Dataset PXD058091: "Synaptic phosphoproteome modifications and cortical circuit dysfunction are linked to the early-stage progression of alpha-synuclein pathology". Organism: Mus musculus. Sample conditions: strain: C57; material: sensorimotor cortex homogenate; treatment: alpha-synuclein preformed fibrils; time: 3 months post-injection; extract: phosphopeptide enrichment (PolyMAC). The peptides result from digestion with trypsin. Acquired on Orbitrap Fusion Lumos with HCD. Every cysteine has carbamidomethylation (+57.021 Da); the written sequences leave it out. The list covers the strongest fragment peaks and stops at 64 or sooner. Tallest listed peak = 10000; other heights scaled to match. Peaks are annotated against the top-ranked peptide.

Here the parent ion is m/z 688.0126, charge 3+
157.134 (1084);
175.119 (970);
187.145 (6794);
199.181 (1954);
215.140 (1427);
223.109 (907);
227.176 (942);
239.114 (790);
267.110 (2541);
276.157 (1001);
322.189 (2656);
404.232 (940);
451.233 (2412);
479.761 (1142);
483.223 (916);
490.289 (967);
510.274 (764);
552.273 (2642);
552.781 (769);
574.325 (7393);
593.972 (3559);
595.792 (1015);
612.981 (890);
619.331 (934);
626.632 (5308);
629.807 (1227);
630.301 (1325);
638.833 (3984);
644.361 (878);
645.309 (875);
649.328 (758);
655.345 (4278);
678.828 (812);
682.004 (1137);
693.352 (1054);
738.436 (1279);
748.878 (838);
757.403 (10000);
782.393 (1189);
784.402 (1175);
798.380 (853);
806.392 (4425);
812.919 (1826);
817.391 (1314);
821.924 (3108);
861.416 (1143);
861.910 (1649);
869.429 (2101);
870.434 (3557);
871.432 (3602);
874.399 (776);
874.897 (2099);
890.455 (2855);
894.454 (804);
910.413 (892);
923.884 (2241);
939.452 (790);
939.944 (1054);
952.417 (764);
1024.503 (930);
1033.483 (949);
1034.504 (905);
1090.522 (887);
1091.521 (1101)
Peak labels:
| m/z | ion |
|---|---|
| 574.325 | y9^2 |
| 806.392 | y13^2 |
| 939.452 | y15^2 +HE |
| 626.632 | y15^3 |
| 322.189 | b3 +AIH |
| 451.233 | b4 +E |
| 619.331 | b6 +PA |
| 874.399 | b14^2 |
| 757.403 | y13-H3PO4^2 |
| 821.924 | y14-H3PO4^2 |
| 861.910 | y14-H2O^2 |
| 890.455 | y15-H3PO4^2 |
| 817.391 | b8-H3PO4 |
| 157.134 | a2 |
| 655.345 | prec-H3PO4^3 |
| 682.004 | prec-H2O^3 |
Best hit: AIHEPAES(ph)PREFFRPAK (90%)
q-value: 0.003
Precursor neutral mass: 2061.016 Da
Order taken from the database: A1-I2, P5-A6, E7-S8, P9-R14, P15-K17